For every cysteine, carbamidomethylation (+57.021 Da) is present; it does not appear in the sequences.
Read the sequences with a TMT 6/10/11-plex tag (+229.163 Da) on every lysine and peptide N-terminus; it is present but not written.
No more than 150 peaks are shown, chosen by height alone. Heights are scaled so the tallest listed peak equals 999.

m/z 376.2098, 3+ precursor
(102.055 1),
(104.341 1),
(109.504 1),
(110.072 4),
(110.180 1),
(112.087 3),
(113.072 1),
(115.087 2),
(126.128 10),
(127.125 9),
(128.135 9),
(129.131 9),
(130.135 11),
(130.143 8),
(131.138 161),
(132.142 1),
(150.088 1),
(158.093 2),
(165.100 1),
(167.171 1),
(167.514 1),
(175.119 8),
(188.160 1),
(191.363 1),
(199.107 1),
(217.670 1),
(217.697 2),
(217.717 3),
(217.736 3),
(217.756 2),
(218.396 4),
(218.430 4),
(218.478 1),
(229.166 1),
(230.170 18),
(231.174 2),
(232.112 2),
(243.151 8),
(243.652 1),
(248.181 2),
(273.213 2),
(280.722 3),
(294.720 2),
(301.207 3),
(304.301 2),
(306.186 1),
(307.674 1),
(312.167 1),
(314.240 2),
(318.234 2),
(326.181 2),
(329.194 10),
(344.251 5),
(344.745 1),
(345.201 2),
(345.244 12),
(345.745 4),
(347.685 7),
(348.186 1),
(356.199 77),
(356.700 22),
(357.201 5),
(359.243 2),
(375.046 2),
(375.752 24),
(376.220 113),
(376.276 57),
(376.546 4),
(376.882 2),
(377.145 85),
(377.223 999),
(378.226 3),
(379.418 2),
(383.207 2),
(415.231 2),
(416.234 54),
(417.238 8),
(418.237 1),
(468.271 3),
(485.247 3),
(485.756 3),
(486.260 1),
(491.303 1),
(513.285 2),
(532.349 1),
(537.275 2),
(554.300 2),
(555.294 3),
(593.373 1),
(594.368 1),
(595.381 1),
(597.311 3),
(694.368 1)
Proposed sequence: ADPERPGR
Reliability: 95%
Modified residues: only the fixed ones
Calculated mass: 1125.6094 Da
Mass error: -1.6 ppm
Intensity explained: 25%
Backbone bonds with an ion: 6 of 7
Species: Rattus norvegicus
Neutral mass: 1125.608 Da
Peak labels: [(175.119, "y1+"), (329.194, "y3+"), (165.100, "y3++"), (243.151, "y4++"), (307.674, "y5++"), (356.199, "y6++"), (301.207, "b1+"), (416.234, "b2+"), (513.285, "b3+"), (158.093, "y1-NH3+"), (312.167, "y3-NH3+"), (468.271, "y4-NH3+"), (597.311, "y5-NH3+"), (694.368, "y6-NH3+"), (347.685, "y6-NH3++"), (273.213, "a1+"), (383.207, "internal PER"), (537.275, "internal PERPG"), (102.055, "E immonium"), (112.087, "R-NH3 immonium"), (230.170, "cleaved tag"), (126.128, "reporter"), (127.125, "reporter"), (128.135, "reporter"), (129.131, "reporter"), (130.135, "reporter"), (130.143, "reporter"), (131.138, "reporter"), (132.142, "reporter 13C"), (231.174, "cleaved tag 13C"), (243.652, "y4++ 13C"), (348.186, "y6-NH3++ 13C"), (356.700, "y6++ 13C"), (357.201, "y6++ 13C2"), (417.238, "b2+ 13C"), (418.237, "b2+ 13C2")]

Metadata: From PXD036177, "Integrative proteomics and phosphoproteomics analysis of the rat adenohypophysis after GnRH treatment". Taxonomy: Rattus norvegicus. Sample conditions: material: adenohypophysis; multiplexed conditions: negative control and GnRH (gonadorelin) treated. Proteins were digested with trypsin. Acquired on Q Exactive HF with HCD.